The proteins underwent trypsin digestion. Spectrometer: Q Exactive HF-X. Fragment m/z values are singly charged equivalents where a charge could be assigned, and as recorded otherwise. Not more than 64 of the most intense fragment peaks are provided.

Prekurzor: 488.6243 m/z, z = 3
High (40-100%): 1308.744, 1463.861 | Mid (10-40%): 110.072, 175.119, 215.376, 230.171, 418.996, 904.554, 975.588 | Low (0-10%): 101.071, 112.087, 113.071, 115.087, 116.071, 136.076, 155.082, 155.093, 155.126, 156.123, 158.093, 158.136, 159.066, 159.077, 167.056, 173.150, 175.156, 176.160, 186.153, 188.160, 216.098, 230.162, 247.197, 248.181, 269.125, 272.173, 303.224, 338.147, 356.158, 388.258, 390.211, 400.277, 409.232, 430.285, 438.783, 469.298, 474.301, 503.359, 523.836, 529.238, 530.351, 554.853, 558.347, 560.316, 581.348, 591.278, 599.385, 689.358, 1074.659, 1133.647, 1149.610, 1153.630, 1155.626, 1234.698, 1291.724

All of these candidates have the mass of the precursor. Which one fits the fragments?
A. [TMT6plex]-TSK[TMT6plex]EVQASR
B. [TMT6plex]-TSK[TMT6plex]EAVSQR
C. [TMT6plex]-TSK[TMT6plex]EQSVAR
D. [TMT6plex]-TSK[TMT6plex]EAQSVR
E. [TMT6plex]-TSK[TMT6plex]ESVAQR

The answer is B, [TMT6plex]-TSK[TMT6plex]EAVSQR. The b and y ions that match come to 6 for A, 10 for B, 6 for C, 7 for D and 7 for E.

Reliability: very strong
Peak annotations:
- 175.119: y_1 +R
- 390.211: y_3 +SQ
- 560.316: y_5 +AV
- 689.358: y_6 +E
- 1133.647: y_8 +SK[TMT6plex]
- 388.258: b_3++ +[TMT6plex]-TSK[TMT6plex]
- 904.554: b_4 +E
- 975.588: b_5 +A
- 1074.659: b_6 +V
- 581.348: b_7++ +S
- 158.093: y_1-NH3
- 303.224: a_1
- 1463.861: precursor
- 558.347: internal-K[TMT6plex]EA
- 101.071: immonium Q
- 112.087: immonium R-NH3
- 230.171: intact tag